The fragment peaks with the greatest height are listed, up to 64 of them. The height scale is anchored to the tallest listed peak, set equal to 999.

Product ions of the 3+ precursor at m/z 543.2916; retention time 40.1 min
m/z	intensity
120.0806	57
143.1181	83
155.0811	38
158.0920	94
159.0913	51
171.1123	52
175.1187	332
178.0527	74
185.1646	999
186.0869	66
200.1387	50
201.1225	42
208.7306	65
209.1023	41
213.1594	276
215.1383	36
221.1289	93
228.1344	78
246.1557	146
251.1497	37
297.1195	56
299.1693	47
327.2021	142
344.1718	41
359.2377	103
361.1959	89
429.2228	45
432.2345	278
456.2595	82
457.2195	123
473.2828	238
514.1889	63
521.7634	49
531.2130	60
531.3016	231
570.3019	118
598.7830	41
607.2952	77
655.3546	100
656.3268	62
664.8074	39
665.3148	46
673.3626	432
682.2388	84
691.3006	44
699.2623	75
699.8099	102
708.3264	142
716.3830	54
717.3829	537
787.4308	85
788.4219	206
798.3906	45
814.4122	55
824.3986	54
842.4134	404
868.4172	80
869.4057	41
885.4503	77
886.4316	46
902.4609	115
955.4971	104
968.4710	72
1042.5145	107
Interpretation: TFAHITGGGLEANLAR 99%
Calculated monoisotopic mass: 1626.8478 Da
Protein: Phosphoribosylformylglycinamidine cyclo-ligase (purM, A0A9R0P7M2)
Protein's organism: Amycolatopsis mediterranei
Peak identities: 120.08 -> imm F | 158.09 -> y1-NH3 | 175.12 -> y1 | 221.13 -> a2 | 228.13 -> int. GGL | 246.16 -> y2 | 299.17 -> int. ANL | 359.24 -> y3 | 429.22 -> a4 | 456.26 -> y4-NH3 | 457.22 -> b4 | 473.28 -> y4 | 570.30 -> b5 | 655.35 -> y6-H2O | 673.36 -> y6 | 824.40 -> b9-H2O | 842.41 -> b9 | 955.50 -> b10

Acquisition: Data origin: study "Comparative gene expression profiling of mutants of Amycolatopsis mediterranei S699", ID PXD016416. The origin of the sample is Amycolatopsis mediterranei S699. Sample details: material: cells. Protein cleavage by trypsin. These spectra were measured on Q Exactive.